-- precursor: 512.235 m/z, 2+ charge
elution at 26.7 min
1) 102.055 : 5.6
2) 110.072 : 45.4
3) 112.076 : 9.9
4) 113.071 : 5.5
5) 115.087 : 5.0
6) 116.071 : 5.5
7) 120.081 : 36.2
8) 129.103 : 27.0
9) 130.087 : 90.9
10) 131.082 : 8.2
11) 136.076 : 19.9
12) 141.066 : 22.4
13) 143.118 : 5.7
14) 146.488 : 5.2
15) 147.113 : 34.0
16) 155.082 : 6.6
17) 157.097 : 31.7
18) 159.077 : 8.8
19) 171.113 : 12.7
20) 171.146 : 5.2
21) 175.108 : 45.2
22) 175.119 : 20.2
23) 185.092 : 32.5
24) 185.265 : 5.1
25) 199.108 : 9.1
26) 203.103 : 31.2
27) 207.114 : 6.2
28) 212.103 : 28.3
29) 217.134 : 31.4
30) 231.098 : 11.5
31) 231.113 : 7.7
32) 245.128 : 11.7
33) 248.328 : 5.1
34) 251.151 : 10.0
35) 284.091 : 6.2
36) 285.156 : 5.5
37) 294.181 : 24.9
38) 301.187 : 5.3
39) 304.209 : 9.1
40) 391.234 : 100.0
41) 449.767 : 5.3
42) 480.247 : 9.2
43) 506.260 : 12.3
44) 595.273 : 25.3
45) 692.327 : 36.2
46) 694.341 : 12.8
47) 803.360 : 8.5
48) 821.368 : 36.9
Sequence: TTEADDPFK
ID confidence: 99%
Other possibilities: none
Molecular formula: C44H66N10O18 | Explained intensity: 61% | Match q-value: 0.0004 | Organism: Homo sapiens | Measured neutral mass: 1022.455 Da
Fragment assignments: 102.055 -> immonium E | 120.081 -> immonium F | 129.103 -> y1-H2O | 130.087 -> y1-NH3 | 147.113 -> y1 | 175.108 -> a2 | 185.092 -> b2-H2O | 203.103 -> b2 | 217.134 -> internal-PF-CO | 231.098 -> internal-TE | 245.128 -> internal-PF | 294.181 -> y2 | 391.234 -> y3 | 506.260 -> y4 | 692.327 -> y6 | 803.360 -> y7-H2O | 821.368 -> y7

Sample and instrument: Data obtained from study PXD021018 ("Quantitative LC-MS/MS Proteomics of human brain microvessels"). Sample organism: Homo sapiens. Sample conditions: material: brain microvessels; extract: tryptic peptides (FASP). Digestion protease: trypsin. Acquisition details: instrument Q Exactive HF, fragmentation HCD.